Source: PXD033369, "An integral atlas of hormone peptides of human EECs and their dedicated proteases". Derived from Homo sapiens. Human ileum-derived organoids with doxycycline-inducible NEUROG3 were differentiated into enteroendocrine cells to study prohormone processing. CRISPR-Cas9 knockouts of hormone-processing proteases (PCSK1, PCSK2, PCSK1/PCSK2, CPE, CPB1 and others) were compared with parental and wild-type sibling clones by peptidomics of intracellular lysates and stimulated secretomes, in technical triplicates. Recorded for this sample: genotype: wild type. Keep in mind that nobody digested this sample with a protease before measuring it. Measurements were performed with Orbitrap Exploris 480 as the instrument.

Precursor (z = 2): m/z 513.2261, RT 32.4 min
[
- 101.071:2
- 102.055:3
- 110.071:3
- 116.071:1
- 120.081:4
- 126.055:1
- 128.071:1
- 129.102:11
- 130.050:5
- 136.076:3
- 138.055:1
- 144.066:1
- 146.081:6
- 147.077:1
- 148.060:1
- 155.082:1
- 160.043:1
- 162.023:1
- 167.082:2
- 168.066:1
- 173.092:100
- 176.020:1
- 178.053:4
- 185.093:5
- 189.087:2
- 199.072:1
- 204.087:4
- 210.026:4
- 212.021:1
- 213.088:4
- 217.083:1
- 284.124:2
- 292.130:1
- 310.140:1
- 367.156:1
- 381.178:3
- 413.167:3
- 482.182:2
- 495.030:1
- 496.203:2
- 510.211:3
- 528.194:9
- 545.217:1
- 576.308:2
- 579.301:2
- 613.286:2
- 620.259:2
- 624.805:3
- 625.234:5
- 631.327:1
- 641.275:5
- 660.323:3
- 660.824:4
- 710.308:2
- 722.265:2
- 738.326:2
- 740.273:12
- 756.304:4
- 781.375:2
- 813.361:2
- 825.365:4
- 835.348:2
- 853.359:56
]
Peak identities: 102.055 = E immonium; 155.082 = y2-H2O+; 173.092 = y2+; 185.093 = a2+; 213.088 = b2+; 284.124 = int PGE; 292.130 = b3-H2O+; 310.140 = b3+; 367.156 = b4+; 381.178 = int PPGE; 413.167 = int PGEE; 496.203 = b5+; 528.194 = int PGEED; 641.275 = y6-H2O+; 722.265 = b7-H2O+; 740.273 = b7+; 813.361 = y8+; 825.365 = a8+; 835.348 = b8-H2O+; 853.359 = b8+
Leading candidate: DPPGEEDLPG
Conf.: almost certain, 99%
Modified residues: none | Chemical formula: C43H64N10O19 | Monoisotopic mass: 1024.4349 Da | Error: +2.7 ppm | Matched intensity: 67% | Backbone bonds with an ion: 6 of 9 | Neutral mass: 1024.438 Da